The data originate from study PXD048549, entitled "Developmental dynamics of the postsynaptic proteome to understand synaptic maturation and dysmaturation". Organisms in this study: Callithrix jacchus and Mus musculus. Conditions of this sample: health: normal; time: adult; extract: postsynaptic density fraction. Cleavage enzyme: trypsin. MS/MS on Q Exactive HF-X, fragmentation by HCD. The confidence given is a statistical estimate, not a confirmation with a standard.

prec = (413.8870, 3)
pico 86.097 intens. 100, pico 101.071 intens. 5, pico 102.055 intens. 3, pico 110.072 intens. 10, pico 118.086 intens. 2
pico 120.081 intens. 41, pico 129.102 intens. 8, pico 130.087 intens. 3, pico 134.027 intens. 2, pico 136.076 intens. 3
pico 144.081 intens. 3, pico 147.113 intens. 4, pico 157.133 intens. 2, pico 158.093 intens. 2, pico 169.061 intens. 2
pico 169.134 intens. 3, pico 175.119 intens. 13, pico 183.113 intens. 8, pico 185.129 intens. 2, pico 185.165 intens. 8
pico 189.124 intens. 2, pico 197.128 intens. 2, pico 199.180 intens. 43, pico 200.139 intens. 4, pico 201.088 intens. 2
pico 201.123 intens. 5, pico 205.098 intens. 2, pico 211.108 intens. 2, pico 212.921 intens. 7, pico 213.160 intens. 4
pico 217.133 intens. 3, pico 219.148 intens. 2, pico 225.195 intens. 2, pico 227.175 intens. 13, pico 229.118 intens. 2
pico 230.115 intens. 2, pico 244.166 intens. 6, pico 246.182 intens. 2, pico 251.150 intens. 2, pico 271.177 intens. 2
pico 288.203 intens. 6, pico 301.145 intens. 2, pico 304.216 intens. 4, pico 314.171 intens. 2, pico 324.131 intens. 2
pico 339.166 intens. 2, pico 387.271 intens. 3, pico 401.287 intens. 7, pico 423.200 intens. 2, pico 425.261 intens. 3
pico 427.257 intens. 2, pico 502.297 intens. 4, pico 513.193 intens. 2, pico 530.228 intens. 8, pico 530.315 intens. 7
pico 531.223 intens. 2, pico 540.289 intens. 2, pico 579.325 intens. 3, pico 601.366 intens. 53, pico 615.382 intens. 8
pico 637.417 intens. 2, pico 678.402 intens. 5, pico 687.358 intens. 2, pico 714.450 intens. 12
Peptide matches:
#1 EVQVPFDLHR	50%
#2 MFHRKDHLR	10%
#3 none of these	40%
What each peak is (top candidate):
pico 86.097 intens. 100 <imm(L/I)>, pico 101.071 intens. 5 <imm(Q)>, pico 102.055 intens. 3 <a1>, pico 110.072 intens. 10 <imm(H)>, pico 118.086 intens. 2 <?>
pico 120.081 intens. 41 <imm(F)>, pico 129.102 intens. 8 <?>, pico 130.087 intens. 3 <?>, pico 134.027 intens. 2 <?>, pico 136.076 intens. 3 <?>
pico 144.081 intens. 3 <?>, pico 147.113 intens. 4 <?>, pico 157.133 intens. 2 <?>, pico 158.093 intens. 2 <y1-NH3>, pico 169.061 intens. 2 <?>
pico 169.134 intens. 3 <?>, pico 175.119 intens. 13 <y1>, pico 183.113 intens. 8 <?>, pico 185.129 intens. 2 <?>, pico 185.165 intens. 8 <?>
pico 189.124 intens. 2 <?>, pico 197.128 intens. 2 <?>, pico 199.180 intens. 43 <?>, pico 200.139 intens. 4 <?>, pico 201.088 intens. 2 <?>
pico 201.123 intens. 5 <a2>, pico 205.098 intens. 2 <?>, pico 211.108 intens. 2 <b2-H2O>, pico 212.921 intens. 7 <?>, pico 213.160 intens. 4 <?>
pico 217.133 intens. 3 <?>, pico 219.148 intens. 2 <?>, pico 225.195 intens. 2 <?>, pico 227.175 intens. 13 <?>, pico 229.118 intens. 2 <b2>
pico 230.115 intens. 2 <?>, pico 244.166 intens. 6 <?>, pico 246.182 intens. 2 <?>, pico 251.150 intens. 2 <?>, pico 271.177 intens. 2 <?>
pico 288.203 intens. 6 <?>, pico 301.145 intens. 2 <?>, pico 304.216 intens. 4 <?>, pico 314.171 intens. 2 <?>, pico 324.131 intens. 2 <?>
pico 339.166 intens. 2 <b3-H2O>, pico 387.271 intens. 3 <?>, pico 401.287 intens. 7 <?>, pico 423.200 intens. 2 <?>, pico 425.261 intens. 3 <y3>
pico 427.257 intens. 2 <?>, pico 502.297 intens. 4 <?>, pico 513.193 intens. 2 <?>, pico 530.228 intens. 8 <?>, pico 530.315 intens. 7 <?>
pico 531.223 intens. 2 <?>, pico 540.289 intens. 2 <y4>, pico 579.325 intens. 3 <?>, pico 601.366 intens. 53 <?>, pico 615.382 intens. 8 <?>
pico 637.417 intens. 2 <?>, pico 678.402 intens. 5 <?>, pico 687.358 intens. 2 <y5>, pico 714.450 intens. 12 <?>